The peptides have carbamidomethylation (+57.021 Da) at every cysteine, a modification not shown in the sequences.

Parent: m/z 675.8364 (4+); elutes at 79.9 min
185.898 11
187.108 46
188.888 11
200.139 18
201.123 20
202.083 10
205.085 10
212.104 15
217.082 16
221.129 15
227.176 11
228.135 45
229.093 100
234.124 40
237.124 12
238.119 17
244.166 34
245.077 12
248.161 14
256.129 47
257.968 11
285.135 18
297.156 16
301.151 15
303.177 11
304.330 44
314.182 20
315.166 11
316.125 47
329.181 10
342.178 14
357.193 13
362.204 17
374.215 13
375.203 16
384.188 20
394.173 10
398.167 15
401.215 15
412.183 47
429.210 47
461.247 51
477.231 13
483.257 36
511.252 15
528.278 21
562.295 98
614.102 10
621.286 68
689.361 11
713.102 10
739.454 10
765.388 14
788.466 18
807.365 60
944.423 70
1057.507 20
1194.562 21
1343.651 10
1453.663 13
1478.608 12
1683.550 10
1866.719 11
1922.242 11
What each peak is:
m/z 229.093: internal GGN
m/z 944.423: y(8)
m/z 621.286: y(6)
m/z 807.365: y(7)
m/z 256.129: internal PGT
m/z 316.125: internal SGGN
m/z 187.108: b(2)
m/z 1194.562: y(10)
m/z 528.278: b(6)
m/z 1057.507: y(9)
m/z 362.204: y(3)
m/z 238.119: internal PGT-H2O
m/z 375.203: internal VQF
m/z 398.167: b(5)-NH3
m/z 301.151: b(4)
m/z 511.252: b(6)-NH3
m/z 765.388: b(9)-H2O
m/z 342.178: internal GGNL
m/z 248.161: y(2)
m/z 477.231: y(4)
m/z 202.083: internal SGG
m/z 329.181: internal TVQ
Candidate: VSGGNLPGTFTTVQFHLHWGSDNTK
Assignment confidence: 0.90
Formula: C121H178N34O37 | Calculated mass: 2699.3092 Da | Error: +2.7 ppm | Intensity explained: 43% | Cleavages seen: 11 of 24 | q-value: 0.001 | Residues the ladder does not order: V1-S2, N5-L6, P7-F15, G20-S21, T24-K25

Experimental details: Protease: trypsin. Measurements were performed with Q Exactive as the instrument.